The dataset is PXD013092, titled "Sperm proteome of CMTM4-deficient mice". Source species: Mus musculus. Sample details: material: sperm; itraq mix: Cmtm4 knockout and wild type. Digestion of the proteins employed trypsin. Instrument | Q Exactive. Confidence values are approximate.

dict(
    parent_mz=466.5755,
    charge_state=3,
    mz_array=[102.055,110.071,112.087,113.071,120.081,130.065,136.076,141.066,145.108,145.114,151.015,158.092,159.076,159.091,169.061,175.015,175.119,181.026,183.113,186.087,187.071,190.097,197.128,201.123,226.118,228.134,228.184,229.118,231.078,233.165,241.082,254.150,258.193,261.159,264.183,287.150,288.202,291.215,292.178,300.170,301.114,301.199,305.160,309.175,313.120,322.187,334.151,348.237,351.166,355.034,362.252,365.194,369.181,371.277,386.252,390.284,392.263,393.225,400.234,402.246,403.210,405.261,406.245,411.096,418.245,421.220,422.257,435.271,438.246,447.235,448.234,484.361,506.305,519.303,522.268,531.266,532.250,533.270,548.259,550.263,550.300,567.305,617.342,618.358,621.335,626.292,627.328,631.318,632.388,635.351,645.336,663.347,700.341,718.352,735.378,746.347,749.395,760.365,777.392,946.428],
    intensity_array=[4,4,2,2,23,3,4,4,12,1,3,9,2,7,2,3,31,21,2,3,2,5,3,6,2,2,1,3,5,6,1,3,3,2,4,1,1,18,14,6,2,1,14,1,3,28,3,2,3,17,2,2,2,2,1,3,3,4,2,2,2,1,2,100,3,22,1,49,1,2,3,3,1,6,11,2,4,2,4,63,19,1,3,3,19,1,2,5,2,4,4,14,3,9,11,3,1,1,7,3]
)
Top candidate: (+144.10)-FEELNADLFR
Conf.: firm, 99%
Modified residues: an iTRAQ 4-plex tag on the N-terminus
Molecular formula: C61[13C]3H96N15[15N]O19
Calculated monoisotopic mass: 1396.7109 Da
Error: -4.4 ppm
Intensity explained: 58%
Bond coverage: 9 of 9
Observed mass: 1396.705 Da
Ions assigned:
| m/z | ion |
|---|---|
| 175.119 | y1 |
| 322.187 | y2 |
| 435.271 | y3 |
| 550.300 | y4 |
| 621.335 | y5 |
| 735.378 | y6 |
| 292.178 | b1 |
| 421.220 | b2 |
| 550.263 | b3 |
| 663.347 | b4 |
| 777.392 | b5 |
| 158.092 | y1-NH3 |
| 305.160 | y2-NH3 |
| 418.245 | y3-NH3 |
| 533.270 | y4-NH3 |
| 718.352 | y6-NH3 |
| 403.210 | b2-H2O |
| 532.250 | b3-H2O |
| 645.336 | b4-H2O |
| 760.365 | b5-NH3 |
| 946.428 | b7-NH3 |
| 264.183 | a1 |
| 393.225 | a2 |
| 522.268 | a3 |
| 635.351 | a4 |
| 749.395 | a5 |
| 159.076 | internal-AD-CO |
| 186.087 | internal-NA |
| 187.071 | internal-AD |
| 201.123 | internal-DL-CO |
| 228.134 | internal-LN |
| 229.118 | internal-DL |
| 233.165 | internal-LF-CO |
| 261.159 | internal-LF |
| 301.114 | internal-NAD |
| 102.055 | immonium E |
| 112.087 | immonium R-NH3 |
| 120.081 | immonium F |
| 145.108 | intact tag |